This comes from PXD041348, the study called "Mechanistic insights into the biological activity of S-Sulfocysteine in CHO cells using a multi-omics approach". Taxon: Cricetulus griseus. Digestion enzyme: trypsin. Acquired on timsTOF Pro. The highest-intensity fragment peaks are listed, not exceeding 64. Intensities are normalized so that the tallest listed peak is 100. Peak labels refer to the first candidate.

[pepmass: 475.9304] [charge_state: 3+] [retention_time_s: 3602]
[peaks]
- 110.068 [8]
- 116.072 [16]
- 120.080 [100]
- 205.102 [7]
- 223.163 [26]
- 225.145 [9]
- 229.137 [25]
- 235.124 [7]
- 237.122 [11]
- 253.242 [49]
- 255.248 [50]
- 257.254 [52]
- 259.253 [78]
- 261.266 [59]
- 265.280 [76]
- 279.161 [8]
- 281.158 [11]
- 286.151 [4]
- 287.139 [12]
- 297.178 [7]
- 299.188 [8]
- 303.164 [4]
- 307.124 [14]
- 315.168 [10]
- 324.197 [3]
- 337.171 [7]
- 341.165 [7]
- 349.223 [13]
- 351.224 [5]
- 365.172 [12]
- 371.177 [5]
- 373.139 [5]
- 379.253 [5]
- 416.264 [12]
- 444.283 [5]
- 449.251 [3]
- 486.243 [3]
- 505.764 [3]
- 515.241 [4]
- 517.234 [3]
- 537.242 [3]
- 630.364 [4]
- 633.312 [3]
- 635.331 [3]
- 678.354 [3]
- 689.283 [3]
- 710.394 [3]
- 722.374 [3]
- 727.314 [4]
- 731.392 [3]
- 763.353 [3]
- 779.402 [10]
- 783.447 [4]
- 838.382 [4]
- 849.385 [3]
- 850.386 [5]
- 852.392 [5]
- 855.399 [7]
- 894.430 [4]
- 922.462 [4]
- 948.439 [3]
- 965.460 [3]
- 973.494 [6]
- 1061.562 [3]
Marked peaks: y3 +LQR 416.264; y5 +FD 678.354; y6 +T 779.402; y7 +D 894.430; y8 +A 965.460; b3++ +[TMTpro]-RAD 324.197; b6++ +TFD 505.764; y2-NH3 286.151; y8-NH3 948.439; b4-NH3 731.392; imm(F) 120.080
Possible sequences:
- [TMTpro]-RADTFDLQR: almost certain, 98%
Modified residues: a TMTpro tag on the N-terminus; Theoretical neutral mass: 1424.7697 Da; Precursor mass error: -0.2 ppm; Matched intensity: 18%; Bonds covered: 5 of 8